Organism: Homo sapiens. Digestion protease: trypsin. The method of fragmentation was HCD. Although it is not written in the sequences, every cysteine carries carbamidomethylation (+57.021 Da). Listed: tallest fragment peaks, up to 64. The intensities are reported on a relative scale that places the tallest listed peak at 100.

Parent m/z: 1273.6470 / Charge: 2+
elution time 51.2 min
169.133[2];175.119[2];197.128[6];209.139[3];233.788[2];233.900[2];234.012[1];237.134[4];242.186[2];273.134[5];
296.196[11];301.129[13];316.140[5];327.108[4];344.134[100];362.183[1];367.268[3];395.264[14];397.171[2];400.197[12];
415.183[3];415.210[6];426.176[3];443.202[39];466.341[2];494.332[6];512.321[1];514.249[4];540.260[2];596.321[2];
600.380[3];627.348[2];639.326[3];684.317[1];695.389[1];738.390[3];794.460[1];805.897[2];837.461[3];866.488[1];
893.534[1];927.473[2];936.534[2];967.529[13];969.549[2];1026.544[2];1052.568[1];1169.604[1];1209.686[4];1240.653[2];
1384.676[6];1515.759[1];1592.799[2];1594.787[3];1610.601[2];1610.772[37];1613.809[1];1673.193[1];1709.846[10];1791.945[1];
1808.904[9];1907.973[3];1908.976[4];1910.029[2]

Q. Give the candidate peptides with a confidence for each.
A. [Carbamyl]-YHVPVVVVPEGSASDTHEQAILR - 90%

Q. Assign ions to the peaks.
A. 175.119 [y1]; 600.380 [y5]; 866.488 [y7]; 967.529 [y8]; 1169.604 [y10]; 1384.676 [y13]; 1610.772 [y15]; 805.897 [y15^2]; 1709.846 [y16]; 1808.904 [y17]; 1907.973 [y18]; 1052.568 [y20^2]; 344.134 [b2]; 443.202 [b3]; 540.260 [b4]; 639.326 [b5]; 738.390 [b6]; 837.461 [b7]; 936.534 [b8]; 316.140 [a2]; 415.210 [a3]; 169.133 [int VP-CO]; 197.128 [int VP]; 209.139 [int HV-CO]; 237.134 [int HV]; 296.196 [int VPV]; 395.264 [int VPVV]; 494.332 [int PVVVV]; 1908.976 [y18 iso1]

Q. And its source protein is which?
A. Dolichyl-diphosphooligosaccharide--protein glycosyltransferase subunit 2 (RPN2, P04844), residues 267 to 289.

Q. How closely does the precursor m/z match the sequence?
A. Using the theoretical m/z of 1273.6535, one obtains an error of -5.1 ppm.

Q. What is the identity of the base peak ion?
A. The peak at m/z 344.134 is b2: the first 2 residues (YH), charge 1+.

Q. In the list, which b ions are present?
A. b2, b3, b4, b5, b6, b7 and b8.